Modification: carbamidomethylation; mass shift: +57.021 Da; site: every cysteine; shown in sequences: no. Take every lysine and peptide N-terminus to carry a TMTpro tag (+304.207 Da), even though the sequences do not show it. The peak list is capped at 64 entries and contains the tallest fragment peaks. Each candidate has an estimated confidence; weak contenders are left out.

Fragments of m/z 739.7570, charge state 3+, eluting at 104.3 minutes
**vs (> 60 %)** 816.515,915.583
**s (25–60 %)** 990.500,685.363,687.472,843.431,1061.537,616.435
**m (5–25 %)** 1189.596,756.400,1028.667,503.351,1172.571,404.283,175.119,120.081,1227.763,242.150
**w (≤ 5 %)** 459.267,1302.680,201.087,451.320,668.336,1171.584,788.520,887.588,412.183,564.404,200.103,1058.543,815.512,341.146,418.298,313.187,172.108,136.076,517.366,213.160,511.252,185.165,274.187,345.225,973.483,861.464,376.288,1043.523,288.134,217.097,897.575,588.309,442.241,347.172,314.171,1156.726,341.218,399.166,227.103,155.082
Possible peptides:
* VVLAEVIQAFSAPENAVR (99%)
Formula: C94[13C]7H166N24[15N]2O29
Precursor error: +0.1 ppm
Matched intensity: 96%
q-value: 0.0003
Stretches of unproven order: none
Peak labels: 175.119 y1 +R; 274.187 y2 +V; 345.225 y3 +A; 459.267 y4 +N; 588.309 y5 +E; 685.363 y6 +P; 756.400 y7 +A; 843.431 y8 +S; 990.500 y9 +F; 1061.537 y10 +A; 1189.596 y11 +Q; 1302.680 y12 +I; 404.283 b1 +V; 503.351 b2 +V; 616.435 b3 +L; 687.472 b4 +A; 816.515 b5 +E; 915.583 b6 +V; 1028.667 b7 +I; 1156.726 b8 +Q; 1227.763 b9 +A; 442.241 y4-NH3; 668.336 y6-NH3; 973.483 y9-NH3; 1043.523 y10-H2O; 1171.584 y11-H2O; 1172.571 y11-NH3; 897.575 b6-H2O; 376.288 a1; 788.520 a5; 887.588 a6; 172.108 int. QA-CO; 185.165 int. VL-CO; 200.103 int. QA; 201.087 int. AE; 213.160 int. VL; 227.103 int. PE; 242.150 int. IQ; 313.187 int. IQA; 314.171 int. LAE; 341.146 int. PEN; 341.218 int. VIQ; 347.172 int. QAF; 412.183 int. APEN; 511.252 int. PENAV; 120.081 Imm-F

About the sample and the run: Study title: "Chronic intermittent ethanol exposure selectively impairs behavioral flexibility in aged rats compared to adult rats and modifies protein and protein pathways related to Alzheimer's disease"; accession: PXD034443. The material is from Rattus norvegicus. The sample: material: hippocampus; time: young adult (8 weeks old at start); tmt mix: ethanol gavage and water gavage rats; fraction: 20. Cleaved with trypsin. MS used: Q Exactive HF.